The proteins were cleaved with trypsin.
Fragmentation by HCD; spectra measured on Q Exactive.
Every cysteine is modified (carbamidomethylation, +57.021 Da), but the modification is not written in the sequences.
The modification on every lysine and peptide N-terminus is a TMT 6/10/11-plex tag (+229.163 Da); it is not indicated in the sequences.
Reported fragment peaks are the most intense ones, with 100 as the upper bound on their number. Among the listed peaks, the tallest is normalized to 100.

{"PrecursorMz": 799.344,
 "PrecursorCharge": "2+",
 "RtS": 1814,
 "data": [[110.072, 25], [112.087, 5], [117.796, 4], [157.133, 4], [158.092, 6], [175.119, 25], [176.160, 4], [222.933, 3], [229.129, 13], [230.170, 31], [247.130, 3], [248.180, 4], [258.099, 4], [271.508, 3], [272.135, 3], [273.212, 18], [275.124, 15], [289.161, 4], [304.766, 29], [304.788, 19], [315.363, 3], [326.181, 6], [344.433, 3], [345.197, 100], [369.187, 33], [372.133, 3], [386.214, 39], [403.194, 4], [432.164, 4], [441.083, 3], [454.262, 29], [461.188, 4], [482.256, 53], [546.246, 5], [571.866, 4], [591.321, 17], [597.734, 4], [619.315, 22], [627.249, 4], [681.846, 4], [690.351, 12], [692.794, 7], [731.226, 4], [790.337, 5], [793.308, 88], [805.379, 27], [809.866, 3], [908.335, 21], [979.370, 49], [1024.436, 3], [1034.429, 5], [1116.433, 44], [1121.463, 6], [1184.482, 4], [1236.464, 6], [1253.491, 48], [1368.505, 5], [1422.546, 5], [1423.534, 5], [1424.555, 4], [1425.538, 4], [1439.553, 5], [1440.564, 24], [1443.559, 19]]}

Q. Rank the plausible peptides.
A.
#1 DHHADCSCPGGR (99%)

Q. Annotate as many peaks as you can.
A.
110.07  imm. H
112.09  imm. R-NH3
158.09  y1-NH3
175.12  y1
230.17  intact tag
247.13  internal HH-CO
272.14  y3-NH3
275.12  internal HH
289.16  y3
345.20  b1
369.19  y4-NH3
372.13  internal CPGG
386.21  y4
454.26  a2
461.19  internal HHAD
482.26  b2
546.25  y5
591.32  a3
597.73  b8-H2O++
619.32  b3
627.25  y11++
690.35  b4
790.34  precursor-H2O++
793.31  y7
805.38  b5
908.34  y8
979.37  y9
1034.43  b7-H2O
1116.43  y10
1236.46  y11-NH3
1253.49  y11